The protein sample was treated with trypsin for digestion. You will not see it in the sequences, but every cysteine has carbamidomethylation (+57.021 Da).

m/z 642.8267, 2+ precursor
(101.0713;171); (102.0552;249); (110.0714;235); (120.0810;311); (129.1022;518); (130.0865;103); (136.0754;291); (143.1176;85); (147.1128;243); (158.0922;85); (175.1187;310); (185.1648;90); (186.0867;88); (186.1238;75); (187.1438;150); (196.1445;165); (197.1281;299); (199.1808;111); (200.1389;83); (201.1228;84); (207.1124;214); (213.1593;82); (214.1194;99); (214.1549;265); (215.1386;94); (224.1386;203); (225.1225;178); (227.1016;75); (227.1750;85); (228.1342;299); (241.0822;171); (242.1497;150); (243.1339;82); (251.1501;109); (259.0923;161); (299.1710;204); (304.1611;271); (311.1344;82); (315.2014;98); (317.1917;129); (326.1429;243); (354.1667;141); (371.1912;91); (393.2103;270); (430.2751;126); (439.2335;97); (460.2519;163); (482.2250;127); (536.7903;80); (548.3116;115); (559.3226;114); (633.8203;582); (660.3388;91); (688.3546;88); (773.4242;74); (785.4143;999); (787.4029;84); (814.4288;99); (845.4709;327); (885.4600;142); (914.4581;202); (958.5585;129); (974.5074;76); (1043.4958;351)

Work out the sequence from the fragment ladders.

Since the precursor at m/z 642.8267 has charge 2+, its neutral mass is 1283.639 Da.

We read the y series from the C-terminus, starting from water plus a proton (19.018):
y1 175.1187: +156.1009 = R
y3 317.1917: +142.0730 = a mass that would fit A + A
y4 430.2751: +113.0834 = L/I
y5 559.3226: +129.0475 = E
y6 688.3546: +129.0320 = E
y7 785.4143: +97.0597 = P
y8 914.4581: +129.0438 = E
y9 1043.4958: +129.0377 = E
From: last y ion; to: whole peptide (MH+); difference: 241.15 = perhaps L/I + Q (order unknown)

b series from the N-terminal end, starting value H+ (1.007):
b2 242.1497: +241.1424 = perhaps L/I + Q (order unknown)
b3 371.1912: +129.0415 = E

Putting the steps together: <gap 241.1424>EEPEEL<gap 142.0730>R. This is not a full sequence. Mass does not tell L from I, so L stands for either.

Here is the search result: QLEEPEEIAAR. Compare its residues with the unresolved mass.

241.1424 Da is QL, whose residues add up to 241.143.
142.0730 Da is AA, whose residues add up to 142.074.
The peptide's calculated mass is 1283.636 Da.

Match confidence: 0.99
What each peak is: a1 at 101.0713; immonium E at 102.0552; y1-NH3 at 158.0922; y1 at 175.1187; a2 at 214.1549; b2-H2O at 224.1386; b2-NH3 at 225.1225; b2 at 242.1497; y3 at 317.1917; b3-NH3 at 354.1667; b3 at 371.1912; y7++ at 393.2103; y4 at 430.2751; b4-H2O at 482.2250; y5 at 559.3226; prec-H2O++ at 633.8203; y6 at 688.3546; y7 at 785.4143; y8 at 914.4581; y9 at 1043.4958